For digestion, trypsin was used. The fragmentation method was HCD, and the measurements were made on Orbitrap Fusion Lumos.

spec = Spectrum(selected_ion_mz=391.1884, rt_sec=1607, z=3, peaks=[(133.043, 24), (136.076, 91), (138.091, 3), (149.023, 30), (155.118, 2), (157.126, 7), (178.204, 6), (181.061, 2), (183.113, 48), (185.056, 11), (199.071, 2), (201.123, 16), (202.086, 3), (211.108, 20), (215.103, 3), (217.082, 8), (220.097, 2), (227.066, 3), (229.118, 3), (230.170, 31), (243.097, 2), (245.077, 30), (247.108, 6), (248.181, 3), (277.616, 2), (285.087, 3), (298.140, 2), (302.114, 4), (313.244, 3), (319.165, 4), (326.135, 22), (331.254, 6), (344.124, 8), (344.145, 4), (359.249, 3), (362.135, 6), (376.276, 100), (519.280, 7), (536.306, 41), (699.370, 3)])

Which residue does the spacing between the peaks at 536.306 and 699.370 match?
A gap of 163.064 fits tyrosine (Y), residue mass 163.063.

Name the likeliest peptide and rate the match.
EVDEYC[Carbamidomethyl]K[TMT6plex] (prob. 98%)

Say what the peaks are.
m/z 133.043: immonium C(cam)
m/z 136.076: immonium Y
m/z 201.123: a2
m/z 211.108: b2-H2O
m/z 215.103: internal-VD
m/z 217.082: internal-DE-CO
m/z 227.066: internal-DE-H2O
m/z 229.118: b2
m/z 230.170: cleaved tag
m/z 245.077: internal-DE
m/z 326.135: b3-H2O
m/z 344.145: b3
m/z 359.249: y1-NH3
m/z 376.276: y1
m/z 519.280: y2-NH3
m/z 536.306: y2
m/z 699.370: y3

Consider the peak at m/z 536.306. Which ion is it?
The m/z 536.306 peak is y2, meaning the last 2 residues (CK), charge 1+.